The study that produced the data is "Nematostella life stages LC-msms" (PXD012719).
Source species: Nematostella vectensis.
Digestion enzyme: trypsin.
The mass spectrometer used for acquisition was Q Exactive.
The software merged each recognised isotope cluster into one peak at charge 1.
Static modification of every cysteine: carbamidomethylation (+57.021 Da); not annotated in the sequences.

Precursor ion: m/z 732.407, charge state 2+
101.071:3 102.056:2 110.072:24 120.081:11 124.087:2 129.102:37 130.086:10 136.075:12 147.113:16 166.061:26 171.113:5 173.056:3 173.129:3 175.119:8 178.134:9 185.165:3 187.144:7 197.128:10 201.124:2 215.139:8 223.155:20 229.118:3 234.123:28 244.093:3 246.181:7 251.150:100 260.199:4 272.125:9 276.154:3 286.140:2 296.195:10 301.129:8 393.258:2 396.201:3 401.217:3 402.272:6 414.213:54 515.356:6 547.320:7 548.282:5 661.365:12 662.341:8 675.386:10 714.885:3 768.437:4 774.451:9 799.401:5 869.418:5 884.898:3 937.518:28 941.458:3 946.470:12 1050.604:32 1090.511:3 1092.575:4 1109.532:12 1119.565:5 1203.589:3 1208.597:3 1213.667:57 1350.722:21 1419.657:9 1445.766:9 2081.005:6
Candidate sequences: {"LHYIYVCLGVVK": "99%"}
Theoretical neutral mass: 1462.8006 Da; Intensity explained: 63%; Bond coverage: 11 of 11; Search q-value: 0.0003; Residues the ladder does not order: none
Peaks accounted for: b2 251.150 | y10 1213.667 | b3 414.213 | y1-H2O 129.102 | y9 1050.604 | y8 937.518 | Imm-H 110.072 | y11 1350.722 | a2 223.155 | y1 147.113 | Imm-Y 136.075 | y6 675.386 | y1-NH3 130.086 | y7 774.451 | int. HY 301.129 | y2 246.181 | y4 402.272 | y5 515.356 | int. LG 171.113 | b9 1119.565 | b3-H2O 396.201